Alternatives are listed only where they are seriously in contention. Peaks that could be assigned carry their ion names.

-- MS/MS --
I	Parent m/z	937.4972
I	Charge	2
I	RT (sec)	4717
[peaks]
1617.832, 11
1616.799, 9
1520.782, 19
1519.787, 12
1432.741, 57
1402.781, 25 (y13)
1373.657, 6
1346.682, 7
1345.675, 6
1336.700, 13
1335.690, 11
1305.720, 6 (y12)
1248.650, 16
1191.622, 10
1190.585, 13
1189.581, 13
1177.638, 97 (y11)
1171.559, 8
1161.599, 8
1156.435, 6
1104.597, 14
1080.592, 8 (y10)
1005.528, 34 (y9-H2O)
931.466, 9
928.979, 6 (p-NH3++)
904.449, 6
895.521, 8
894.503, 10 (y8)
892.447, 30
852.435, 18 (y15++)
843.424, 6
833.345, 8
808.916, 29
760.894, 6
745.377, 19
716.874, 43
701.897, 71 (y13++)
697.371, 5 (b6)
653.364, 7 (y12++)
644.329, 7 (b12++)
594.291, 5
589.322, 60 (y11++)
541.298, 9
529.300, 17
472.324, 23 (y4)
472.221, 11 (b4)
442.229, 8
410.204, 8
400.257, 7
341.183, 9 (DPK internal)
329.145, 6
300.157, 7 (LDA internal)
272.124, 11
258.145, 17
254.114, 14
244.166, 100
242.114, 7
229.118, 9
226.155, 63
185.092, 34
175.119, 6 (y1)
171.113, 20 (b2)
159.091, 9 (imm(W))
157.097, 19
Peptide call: LGWDPKPGEGHLDALLR
ID confidence: 0.99
Modified residues: none | Elemental formula: C85H132N24O24 | Calculated mass: 1872.9846 Da | Intensity explained: 37% | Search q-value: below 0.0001 | Species: Homo sapiens
Apparently also in the isolation window: VASPSPSGSVLFTDEGVPK [z=2] - y2 = 244.17 | b3 = 258.15 | y4 = 400.26 | b5 = 442.23 | y5 = 529.30 | y7 = 745.38 | y8 = 892.45 | y10 = 1104.60 | y11 = 1191.62 | y12 = 1248.65 | y13 = 1335.69 | y14 = 1432.74

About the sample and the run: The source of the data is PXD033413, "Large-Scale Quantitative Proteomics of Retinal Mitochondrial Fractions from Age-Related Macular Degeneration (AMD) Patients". Taxonomy: Homo sapiens. Recorded for this sample: material: retinal pigment epithelium, organelle-enriched fraction; clinical group: early AMD (Minnesota Grading System stage 2). Peptides were generated by digestion with trypsin. Tandem mass spectra were obtained on Orbitrap Fusion Lumos.